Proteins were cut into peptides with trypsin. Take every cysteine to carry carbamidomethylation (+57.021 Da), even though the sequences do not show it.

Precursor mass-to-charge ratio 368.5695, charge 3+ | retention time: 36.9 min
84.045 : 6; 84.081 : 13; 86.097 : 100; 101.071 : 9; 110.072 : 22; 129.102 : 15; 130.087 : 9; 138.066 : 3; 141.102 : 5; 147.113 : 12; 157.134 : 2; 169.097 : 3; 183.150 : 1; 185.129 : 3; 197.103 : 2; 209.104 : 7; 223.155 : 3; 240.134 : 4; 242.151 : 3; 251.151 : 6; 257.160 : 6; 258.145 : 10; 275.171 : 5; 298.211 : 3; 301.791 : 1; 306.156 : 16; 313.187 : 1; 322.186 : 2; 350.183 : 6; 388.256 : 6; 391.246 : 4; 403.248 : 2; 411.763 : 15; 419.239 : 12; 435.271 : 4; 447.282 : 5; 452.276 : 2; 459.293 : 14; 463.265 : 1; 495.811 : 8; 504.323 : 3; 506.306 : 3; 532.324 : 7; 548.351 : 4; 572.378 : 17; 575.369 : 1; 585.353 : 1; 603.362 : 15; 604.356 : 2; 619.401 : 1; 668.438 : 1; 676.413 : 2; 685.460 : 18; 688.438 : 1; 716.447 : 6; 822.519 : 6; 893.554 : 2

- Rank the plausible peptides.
  LPAHLLALQK
Est. probability: 0.99

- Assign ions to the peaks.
    86.097 immonium L/I
  110.072 immonium H
  685.460 y6
  572.378 y5
  306.156 internal-PAH
  411.763 y7^2
  603.362 internal-PAHLLA
  129.102 y1-H2O
  459.293 y4
  84.081 immonium K-NH3
  419.239 b4
  147.113 y1
  258.145 y2-NH3
  130.087 y1-NH3
  101.071 immonium Q
  495.811 y9^2
  209.104 internal-AH
  532.324 b5
  716.447 b7
  822.519 y7
  257.160 y2-H2O
  84.045 immonium Q-NH3
  388.256 y3
  251.151 internal-HL
  275.171 y2
  141.102 internal-PA-CO
  447.282 y8^2
  435.271 internal-AHLL
  391.246 a4
  298.211 internal-LLA
  185.129 internal-LA
  223.155 internal-HL-CO
  169.097 internal-PA
  242.151 internal-LQ
  322.186 internal-AHL
  893.554 y8
  157.134 internal-LA-CO
  403.248 y7-NH3^2
  183.150 a2
  668.438 y6-NH3
  313.187 internal-ALQ

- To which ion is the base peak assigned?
  Ion: immonium L/I. m/z: 86.097. Corresponds to the immonium ion of leucine or isoleucine.

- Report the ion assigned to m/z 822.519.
  It is y7 at m/z 822.519: the last 7 residues (HLLALQK), charge 1+.

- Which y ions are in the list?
  y1, y2, y3, y4, y5, y6, y7, y8 and y9.